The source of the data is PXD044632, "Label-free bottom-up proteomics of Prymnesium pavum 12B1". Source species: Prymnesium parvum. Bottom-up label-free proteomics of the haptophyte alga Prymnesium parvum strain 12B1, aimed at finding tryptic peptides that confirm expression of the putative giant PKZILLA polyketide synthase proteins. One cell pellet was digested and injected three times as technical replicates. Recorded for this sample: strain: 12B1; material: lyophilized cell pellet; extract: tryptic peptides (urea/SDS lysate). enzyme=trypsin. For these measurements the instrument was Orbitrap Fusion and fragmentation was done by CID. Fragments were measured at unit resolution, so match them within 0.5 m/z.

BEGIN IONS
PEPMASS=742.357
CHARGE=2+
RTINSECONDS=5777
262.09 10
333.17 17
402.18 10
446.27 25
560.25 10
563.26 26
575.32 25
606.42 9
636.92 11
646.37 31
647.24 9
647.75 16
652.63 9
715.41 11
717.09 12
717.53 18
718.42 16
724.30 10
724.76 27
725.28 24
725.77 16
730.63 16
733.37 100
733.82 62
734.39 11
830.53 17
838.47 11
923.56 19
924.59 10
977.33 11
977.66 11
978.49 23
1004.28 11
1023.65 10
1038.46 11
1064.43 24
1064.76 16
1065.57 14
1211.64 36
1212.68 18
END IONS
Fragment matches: y2 = 262.09 | y3 = 333.17 | b4-H2O = 402.18 | y4 = 446.27 | y5 = 575.32 | y11++ = 606.42 | y6 = 646.37 | y6 M+1 = 647.24 | y7 = 717.53 | precursor-H2O++ = 733.37 | y8 = 830.53 | b8 = 838.47 | y9 = 977.66 | b10 = 1038.46 | y10 = 1064.43 | y11 = 1211.64 | y11 M+1 = 1212.68
Peptide call: NGTFSM(ox)LAAELADK
How sure: near certain
PTMs: oxidation on M6
Calculated monoisotopic mass: 1482.7024 Da
Intensity explained: 50%
Bond coverage: 10 of 13
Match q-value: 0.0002
Source protein: ABC transporter domain-containing protein (AB1Y20_005877, A0AB34J0P1)
Position in protein: 40-53
Measured neutral mass: 1482.699 Da
Residues whose order the peaks leave open: N1-T3, D13-K14